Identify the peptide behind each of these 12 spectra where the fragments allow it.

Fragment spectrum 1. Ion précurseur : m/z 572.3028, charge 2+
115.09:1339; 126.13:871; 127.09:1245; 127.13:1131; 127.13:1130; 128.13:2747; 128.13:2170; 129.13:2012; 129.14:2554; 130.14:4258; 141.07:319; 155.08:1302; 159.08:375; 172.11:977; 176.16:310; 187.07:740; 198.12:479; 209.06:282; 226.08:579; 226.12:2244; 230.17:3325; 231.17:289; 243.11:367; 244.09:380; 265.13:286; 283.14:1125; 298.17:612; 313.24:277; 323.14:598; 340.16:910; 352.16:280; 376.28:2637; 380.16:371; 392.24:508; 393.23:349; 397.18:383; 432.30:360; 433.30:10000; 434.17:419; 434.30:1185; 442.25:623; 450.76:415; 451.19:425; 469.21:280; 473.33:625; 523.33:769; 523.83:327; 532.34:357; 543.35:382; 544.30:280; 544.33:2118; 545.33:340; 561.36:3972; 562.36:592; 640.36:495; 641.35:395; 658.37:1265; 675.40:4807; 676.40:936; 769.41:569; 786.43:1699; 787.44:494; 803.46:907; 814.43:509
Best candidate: no confident match

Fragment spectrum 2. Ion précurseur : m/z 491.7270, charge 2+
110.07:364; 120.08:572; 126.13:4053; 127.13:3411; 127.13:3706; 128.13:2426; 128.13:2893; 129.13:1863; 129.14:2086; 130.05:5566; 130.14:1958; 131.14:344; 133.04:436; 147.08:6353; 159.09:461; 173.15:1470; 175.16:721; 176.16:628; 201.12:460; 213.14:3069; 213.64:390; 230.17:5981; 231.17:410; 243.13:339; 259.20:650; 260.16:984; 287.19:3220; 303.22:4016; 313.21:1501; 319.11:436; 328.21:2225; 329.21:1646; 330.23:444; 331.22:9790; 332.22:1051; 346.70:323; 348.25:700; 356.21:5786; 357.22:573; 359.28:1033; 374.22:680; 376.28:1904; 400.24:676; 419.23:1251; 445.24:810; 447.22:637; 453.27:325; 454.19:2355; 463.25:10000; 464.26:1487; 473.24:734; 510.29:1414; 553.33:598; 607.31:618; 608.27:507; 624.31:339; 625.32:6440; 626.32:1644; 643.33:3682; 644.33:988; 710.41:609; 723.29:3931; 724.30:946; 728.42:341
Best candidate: EQ(deam)N(deam)YADLK, 85%
Theoretical neutral mass: 981.4291 Da
Order taken from the database: E1-Q2, Y4-D6
Labelled peaks: 147.08 y1, 243.13 y2-NH3, 259.20 b2, 260.16 y2, 356.21 b3-H2O, 374.22 b3, 723.29 b6

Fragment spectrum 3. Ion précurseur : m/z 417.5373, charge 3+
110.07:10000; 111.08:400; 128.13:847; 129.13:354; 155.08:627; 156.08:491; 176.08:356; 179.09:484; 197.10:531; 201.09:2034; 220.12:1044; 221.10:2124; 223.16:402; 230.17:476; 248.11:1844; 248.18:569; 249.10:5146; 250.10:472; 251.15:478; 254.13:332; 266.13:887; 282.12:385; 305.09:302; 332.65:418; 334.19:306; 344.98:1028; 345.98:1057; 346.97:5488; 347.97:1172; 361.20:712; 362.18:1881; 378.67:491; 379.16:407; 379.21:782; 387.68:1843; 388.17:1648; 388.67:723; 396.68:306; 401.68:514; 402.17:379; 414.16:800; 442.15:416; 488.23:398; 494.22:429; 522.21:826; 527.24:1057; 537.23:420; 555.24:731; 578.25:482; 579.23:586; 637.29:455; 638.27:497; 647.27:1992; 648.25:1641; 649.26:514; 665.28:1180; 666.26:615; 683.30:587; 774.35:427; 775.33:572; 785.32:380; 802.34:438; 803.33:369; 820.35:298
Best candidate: M(ox)Q(deam)AQKAETQAK, 10%; M(ox)QAQ(deam)KAETQAK, 10%; M(ox)QAQKAETQAK with an M+1 precursor, 5%; LSSGGGGSSETVGR, 5%
Labelled peaks (first sequence): 201.09 y2-NH3, 249.10 a2, 345.98 y3, 388.17 y7 2+, 647.27 y6, 775.33 y7

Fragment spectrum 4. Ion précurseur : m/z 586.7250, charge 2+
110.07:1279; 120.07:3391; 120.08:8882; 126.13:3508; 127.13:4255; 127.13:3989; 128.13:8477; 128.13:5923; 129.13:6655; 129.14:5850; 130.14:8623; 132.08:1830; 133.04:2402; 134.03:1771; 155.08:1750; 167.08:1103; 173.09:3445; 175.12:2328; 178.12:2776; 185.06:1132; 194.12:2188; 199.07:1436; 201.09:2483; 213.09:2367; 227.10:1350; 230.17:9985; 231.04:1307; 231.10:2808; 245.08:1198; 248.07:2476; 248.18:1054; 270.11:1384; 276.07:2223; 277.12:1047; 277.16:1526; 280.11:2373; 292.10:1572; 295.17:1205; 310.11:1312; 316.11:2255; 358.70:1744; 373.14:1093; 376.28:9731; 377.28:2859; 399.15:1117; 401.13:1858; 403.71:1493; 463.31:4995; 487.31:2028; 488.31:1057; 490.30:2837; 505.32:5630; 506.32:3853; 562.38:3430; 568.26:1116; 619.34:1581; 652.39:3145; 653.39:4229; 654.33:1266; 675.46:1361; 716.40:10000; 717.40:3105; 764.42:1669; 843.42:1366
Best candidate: C(cam)S(ph)EEPNQTK, 75%; C(cam)SEEPNQT(ph)K, 10%
Same sequence; the site is what is uncertain.
Labelled peaks (first sequence): 133.04 a1, 230.17 b2-H3PO4, 248.07 y2, 310.11 b2-H2O, 358.70 y6 2+, 376.28 y3, 377.28 y3 isotope, 490.30 y4, 716.40 y6, 717.40 y6 isotope

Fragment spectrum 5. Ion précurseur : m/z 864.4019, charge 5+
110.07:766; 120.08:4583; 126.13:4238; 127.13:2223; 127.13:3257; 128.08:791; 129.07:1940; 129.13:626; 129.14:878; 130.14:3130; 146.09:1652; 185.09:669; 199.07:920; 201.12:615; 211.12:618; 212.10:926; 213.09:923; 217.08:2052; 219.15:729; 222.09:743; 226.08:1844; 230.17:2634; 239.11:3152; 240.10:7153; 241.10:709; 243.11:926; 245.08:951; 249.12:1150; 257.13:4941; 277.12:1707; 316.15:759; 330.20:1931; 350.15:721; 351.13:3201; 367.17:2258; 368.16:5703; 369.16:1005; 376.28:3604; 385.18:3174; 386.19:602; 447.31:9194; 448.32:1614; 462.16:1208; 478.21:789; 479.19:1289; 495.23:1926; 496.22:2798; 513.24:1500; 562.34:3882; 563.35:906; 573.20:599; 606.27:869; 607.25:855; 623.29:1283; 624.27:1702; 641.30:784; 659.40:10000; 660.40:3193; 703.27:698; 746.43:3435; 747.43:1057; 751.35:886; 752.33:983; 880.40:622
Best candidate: unknown

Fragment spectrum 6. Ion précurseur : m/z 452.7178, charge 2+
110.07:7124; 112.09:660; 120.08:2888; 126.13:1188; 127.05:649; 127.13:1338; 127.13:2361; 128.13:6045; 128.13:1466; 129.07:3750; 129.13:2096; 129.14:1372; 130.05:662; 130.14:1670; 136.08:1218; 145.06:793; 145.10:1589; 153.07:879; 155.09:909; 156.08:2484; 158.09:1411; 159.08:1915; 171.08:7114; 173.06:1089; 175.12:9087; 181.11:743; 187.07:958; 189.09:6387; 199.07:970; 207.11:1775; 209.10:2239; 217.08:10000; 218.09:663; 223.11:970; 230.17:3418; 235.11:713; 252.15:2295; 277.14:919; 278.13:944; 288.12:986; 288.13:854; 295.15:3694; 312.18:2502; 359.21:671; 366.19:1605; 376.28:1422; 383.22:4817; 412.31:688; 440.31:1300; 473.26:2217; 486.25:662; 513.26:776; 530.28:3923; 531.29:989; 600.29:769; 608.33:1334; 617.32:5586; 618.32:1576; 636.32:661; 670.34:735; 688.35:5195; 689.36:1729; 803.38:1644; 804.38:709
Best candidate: EVDQ(deam)GSLR, 25%
Labelled peaks: 158.09 y1-NH3, 175.12 y1, 217.08 y4 2+, 288.12 y2, 473.26 b4, 513.26 b5-NH3, 530.28 b5, 531.29 b5 isotope, 600.29 b6-NH3, 617.32 b6, 618.32 b6 isotope

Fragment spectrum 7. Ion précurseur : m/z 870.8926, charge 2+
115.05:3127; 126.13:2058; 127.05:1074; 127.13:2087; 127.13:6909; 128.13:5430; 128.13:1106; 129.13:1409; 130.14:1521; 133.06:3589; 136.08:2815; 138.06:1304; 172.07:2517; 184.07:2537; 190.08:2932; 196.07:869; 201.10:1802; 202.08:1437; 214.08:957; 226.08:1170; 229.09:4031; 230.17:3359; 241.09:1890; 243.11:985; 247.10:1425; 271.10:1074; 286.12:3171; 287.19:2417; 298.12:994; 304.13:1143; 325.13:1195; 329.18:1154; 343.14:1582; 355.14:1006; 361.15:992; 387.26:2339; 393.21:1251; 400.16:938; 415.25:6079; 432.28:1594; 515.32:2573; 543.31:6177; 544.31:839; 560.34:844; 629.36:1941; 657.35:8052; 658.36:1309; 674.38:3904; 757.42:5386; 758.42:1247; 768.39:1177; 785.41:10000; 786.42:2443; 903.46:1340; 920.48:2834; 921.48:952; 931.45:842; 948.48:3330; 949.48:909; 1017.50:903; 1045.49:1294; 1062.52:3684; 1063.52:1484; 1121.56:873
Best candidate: NRQ(deam)DNRYDNRGGM(ox)K, 60%; N(deam)RQDNRYDNRGGM(ox)K, 20%; NRQDN(deam)RYDNRGGM(ox)K, 5%
Same sequence; the site is what is uncertain.
Labelled peaks (first sequence): 130.14 y1-NH3, 136.08 immonium Y, 243.11 a2, 271.10 b2, 400.16 b3, 515.32 b4, 629.36 b5, 757.42 a6, 768.39 b6-NH3, 785.41 b6, 786.42 b6 isotope, 931.45 b7-NH3, 948.48 b7, 949.48 b7 isotope, 1045.49 b8-H2O

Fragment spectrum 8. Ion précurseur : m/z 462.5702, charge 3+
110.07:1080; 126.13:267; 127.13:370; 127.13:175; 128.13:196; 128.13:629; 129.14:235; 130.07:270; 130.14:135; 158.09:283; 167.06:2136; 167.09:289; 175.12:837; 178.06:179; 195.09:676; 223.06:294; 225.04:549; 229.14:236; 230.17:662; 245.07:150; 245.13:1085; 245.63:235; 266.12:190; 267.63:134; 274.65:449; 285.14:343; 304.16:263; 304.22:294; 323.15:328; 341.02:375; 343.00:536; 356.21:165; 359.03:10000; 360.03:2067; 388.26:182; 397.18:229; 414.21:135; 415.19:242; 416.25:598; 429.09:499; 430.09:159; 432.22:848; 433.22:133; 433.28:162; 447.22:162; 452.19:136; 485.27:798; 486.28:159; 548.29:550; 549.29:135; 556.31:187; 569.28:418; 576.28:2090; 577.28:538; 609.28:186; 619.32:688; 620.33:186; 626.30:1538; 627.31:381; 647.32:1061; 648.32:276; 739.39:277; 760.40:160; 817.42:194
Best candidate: no confident match

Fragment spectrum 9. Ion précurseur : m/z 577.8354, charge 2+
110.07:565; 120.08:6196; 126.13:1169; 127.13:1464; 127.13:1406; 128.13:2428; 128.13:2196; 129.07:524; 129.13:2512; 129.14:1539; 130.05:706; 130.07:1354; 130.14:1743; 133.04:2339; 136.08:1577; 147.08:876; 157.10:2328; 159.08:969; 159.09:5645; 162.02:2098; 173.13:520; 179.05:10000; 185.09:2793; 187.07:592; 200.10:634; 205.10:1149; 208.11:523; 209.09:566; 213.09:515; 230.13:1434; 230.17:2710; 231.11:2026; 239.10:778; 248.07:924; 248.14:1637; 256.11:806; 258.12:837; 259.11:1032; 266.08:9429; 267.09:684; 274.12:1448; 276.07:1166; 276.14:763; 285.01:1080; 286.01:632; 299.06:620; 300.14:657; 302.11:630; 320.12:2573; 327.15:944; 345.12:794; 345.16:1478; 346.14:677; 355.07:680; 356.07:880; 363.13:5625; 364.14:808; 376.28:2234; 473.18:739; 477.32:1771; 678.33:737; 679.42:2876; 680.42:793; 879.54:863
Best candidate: no reliable match

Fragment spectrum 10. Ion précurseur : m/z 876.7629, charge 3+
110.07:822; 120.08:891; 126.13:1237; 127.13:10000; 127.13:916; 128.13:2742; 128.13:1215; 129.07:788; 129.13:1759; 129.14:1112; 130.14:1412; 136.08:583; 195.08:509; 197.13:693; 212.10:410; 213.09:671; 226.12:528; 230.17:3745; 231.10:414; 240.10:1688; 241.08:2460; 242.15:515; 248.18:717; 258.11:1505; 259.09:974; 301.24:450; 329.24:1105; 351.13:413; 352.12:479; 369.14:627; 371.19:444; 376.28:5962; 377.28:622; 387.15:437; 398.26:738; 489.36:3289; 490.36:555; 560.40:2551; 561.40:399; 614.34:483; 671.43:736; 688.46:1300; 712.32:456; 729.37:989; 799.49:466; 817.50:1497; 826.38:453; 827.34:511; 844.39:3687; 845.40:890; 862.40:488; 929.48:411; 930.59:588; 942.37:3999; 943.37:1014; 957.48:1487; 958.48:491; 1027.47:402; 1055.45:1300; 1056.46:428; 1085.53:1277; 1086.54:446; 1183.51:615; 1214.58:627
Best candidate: unassigned

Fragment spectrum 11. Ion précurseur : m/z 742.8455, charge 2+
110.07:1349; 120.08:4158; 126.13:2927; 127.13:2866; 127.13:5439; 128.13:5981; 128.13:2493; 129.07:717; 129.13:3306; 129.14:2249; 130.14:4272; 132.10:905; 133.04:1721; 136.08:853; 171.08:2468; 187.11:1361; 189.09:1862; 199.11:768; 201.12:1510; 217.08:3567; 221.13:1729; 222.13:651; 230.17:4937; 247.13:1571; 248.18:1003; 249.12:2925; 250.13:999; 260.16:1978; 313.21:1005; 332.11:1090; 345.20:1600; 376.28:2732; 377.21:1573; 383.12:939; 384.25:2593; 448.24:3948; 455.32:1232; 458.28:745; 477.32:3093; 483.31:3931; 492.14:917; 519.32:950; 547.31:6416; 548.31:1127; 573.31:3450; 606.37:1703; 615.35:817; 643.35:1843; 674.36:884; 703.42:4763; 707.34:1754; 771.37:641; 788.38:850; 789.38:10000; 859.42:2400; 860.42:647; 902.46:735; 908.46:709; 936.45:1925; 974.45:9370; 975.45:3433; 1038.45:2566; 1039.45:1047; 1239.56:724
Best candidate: WGDVDQ(deam)SFTSTIK, 75%; WGDVDQSFTSTIK with an M+1 precursor, 10%
Either deamidation, or the instrument picked a heavier isotope.
Labelled peaks (first sequence): 120.08 immonium F, 260.16 y2, 448.24 y4, 458.28 b4, 573.31 b5, 674.36 a6, 771.37 b7-H2O, 789.38 b7, 908.46 a8, 936.45 b8

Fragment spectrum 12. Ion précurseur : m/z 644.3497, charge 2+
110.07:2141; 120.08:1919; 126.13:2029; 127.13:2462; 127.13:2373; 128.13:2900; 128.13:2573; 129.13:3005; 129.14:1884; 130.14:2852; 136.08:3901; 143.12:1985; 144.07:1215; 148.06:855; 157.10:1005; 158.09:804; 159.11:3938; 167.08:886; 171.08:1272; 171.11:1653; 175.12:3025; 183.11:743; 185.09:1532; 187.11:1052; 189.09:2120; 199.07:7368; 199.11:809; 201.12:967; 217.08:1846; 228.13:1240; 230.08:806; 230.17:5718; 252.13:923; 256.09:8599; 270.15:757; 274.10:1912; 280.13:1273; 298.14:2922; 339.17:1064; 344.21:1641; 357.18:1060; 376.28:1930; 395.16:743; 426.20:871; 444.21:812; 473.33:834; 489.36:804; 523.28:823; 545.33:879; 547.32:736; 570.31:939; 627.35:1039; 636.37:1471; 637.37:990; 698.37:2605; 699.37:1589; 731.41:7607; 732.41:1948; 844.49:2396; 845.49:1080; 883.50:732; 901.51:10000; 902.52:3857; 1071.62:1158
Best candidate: EQ(deam)KSQELGLVR, 55%; EQKSQ(deam)ELGLVR, 45%
Same sequence; the site is what is uncertain.
Labelled peaks (first sequence): 157.10 y1-H2O, 175.12 y1, 731.41 b6, 732.41 b6 isotope, 844.49 b7, 845.49 b7 isotope, 901.51 y8 or b8

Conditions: Sample source (organism): Mus musculus. Expect fragment mass errors of up to 0.5 m/z.